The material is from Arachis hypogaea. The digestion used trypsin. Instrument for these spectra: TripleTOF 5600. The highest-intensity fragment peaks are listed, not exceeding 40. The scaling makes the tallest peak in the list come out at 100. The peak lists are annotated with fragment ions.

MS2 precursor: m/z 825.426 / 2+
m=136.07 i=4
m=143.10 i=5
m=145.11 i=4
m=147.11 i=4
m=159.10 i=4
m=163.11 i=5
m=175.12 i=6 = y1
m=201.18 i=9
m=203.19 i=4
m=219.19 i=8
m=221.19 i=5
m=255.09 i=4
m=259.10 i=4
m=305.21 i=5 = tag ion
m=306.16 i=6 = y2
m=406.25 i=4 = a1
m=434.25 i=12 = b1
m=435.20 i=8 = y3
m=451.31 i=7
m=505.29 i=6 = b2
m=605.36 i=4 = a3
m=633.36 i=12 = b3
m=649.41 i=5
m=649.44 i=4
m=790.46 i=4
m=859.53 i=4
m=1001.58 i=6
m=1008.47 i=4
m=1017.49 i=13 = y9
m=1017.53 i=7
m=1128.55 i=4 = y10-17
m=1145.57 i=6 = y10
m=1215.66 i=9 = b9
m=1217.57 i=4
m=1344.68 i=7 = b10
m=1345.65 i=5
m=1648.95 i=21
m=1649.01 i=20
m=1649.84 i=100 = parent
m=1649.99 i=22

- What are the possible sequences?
  * (itraq8)-EAQPSAIVDEMR [0.99]

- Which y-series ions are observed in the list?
  y1, y2, y3, y9 and y10.

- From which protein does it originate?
  Eukaryotic translation initiation factor 6 (EIF6, A0A445D592), residues 343 to 354.

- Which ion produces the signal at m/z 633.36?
  At m/z 633.36: b3, corresponding to the first 3 residues (EAQ), charge 1+.

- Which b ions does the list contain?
  b1, b2, b3, b9 and b10.